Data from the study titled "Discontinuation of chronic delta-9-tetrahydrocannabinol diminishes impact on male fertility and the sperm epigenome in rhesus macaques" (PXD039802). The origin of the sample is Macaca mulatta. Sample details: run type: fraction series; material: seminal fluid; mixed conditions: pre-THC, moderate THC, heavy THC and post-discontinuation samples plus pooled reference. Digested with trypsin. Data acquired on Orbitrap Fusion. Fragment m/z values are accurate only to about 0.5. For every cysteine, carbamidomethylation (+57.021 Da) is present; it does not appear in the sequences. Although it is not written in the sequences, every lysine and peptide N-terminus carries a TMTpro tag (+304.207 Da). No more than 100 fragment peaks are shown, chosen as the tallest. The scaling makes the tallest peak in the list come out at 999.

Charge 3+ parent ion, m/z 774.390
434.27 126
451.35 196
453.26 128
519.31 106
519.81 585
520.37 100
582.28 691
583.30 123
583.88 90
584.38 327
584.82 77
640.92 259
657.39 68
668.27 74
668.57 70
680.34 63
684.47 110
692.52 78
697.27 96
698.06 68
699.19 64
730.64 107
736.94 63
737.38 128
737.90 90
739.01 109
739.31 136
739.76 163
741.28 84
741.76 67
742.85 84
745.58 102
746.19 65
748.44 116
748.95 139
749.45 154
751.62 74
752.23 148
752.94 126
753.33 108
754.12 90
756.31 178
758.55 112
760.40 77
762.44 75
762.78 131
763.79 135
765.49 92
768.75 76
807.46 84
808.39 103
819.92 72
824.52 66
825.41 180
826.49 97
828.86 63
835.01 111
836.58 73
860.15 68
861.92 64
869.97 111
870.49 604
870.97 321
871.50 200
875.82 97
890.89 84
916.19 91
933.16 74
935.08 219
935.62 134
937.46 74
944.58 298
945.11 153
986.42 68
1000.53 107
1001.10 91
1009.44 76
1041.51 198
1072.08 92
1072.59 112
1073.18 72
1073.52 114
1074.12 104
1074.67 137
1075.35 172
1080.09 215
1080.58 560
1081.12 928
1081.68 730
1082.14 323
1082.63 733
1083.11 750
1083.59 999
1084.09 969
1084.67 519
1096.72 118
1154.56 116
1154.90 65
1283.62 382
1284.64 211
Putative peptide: EGKDELSEQDEMFR
Probability correct: 0.99
Other contenders: none
PTMs: only the fixed ones
Molecular formula: C86[13C]14H159N21[15N]4O35S
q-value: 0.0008
Protein: Ig-like domain-containing protein (VTCN1, F7B761)
Location: 88-101
Precursor neutral mass: 2320.148 Da
Order not shown by the fragments: K3-D4
Fragment matches: 434.27 [b1]; 453.26 [y3]; 519.81 [b4²⁺]; 582.28 [y4]; 583.30 [y4 iso1]; 584.38 [b5²⁺]; 640.92 [b6²⁺]; 680.34 [y5-NH3]; 684.47 [b7²⁺]; 697.27 [y5]; 748.95 [b8²⁺]; 808.39 [y6-NH3]; 825.41 [y6]; 826.49 [y6 iso1]; 870.49 [b10²⁺]; 916.19 [y12²⁺]; 935.08 [b11²⁺]; 937.46 [y7-NH3]; 944.58 [y13²⁺]; 1000.53 [b12²⁺]; 1041.51 [y8]; 1074.12 [b13²⁺]; 1154.56 [y9]; 1283.62 [y10]; 1284.64 [y10 iso1]